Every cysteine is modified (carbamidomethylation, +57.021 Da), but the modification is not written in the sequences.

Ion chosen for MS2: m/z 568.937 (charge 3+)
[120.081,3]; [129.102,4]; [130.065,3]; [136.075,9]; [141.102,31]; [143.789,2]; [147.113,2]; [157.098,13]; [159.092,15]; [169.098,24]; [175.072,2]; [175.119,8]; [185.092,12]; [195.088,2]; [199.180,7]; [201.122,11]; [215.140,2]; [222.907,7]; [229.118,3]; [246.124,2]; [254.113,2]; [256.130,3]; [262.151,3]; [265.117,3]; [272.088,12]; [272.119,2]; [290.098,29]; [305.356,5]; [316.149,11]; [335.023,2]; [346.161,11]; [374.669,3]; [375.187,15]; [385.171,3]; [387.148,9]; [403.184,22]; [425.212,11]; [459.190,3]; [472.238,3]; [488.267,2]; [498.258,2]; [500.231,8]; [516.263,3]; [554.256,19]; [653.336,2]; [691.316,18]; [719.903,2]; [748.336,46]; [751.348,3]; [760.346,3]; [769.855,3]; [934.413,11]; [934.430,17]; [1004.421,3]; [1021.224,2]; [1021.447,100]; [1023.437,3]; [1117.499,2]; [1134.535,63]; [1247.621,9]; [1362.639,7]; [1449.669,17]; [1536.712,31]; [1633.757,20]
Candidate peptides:
1. APSSDIISWGHEYSR (99%)
PTMs: none; Elemental formula: C75H109N21O25; Calculated monoisotopic mass: 1703.7903 Da; Bonds covered: 14 of 14; Termini: one end was not made by the enzyme; Residues the ladder does not order: none
Labelled peaks: 136.075 = Y immonium; 141.102 = a2; 157.098 = int(PS-CO); 159.092 = W immonium; 169.098 = b2; 175.072 = int(SS); 175.119 = y1; 185.092 = int(PS); 195.088 = int(GH); 201.122 = int(IS); 229.118 = int(DI); 256.130 = b3; 262.151 = y2; 272.088 = int(SSD-H2O); 290.098 = int(SSD); 316.149 = int(SDI); 346.161 = y5^2; 374.669 = y6^2; 387.148 = int(PSSD); 403.184 = int(SSDI); 425.212 = y3; 459.190 = y7-NH3^2; 500.231 = int(PSSDI); 554.256 = y4; 691.316 = y5; 748.336 = y6; 760.346 = y13-NH3^2; 934.413 = y7; 1004.421 = y8-NH3; 1021.447 = y8; 1117.499 = y9-NH3; 1134.535 = y9; 1247.621 = y10; 1362.639 = y11; 1449.669 = y12; 1536.712 = y13; 1633.757 = y14

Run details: Taxonomy: Verticillium dahliae JR2. Digestion protease: trypsin. The instrument used was Q Exactive HF. Processing: isotope clusters collapsed and converted to charge 1; other peaks left as measured.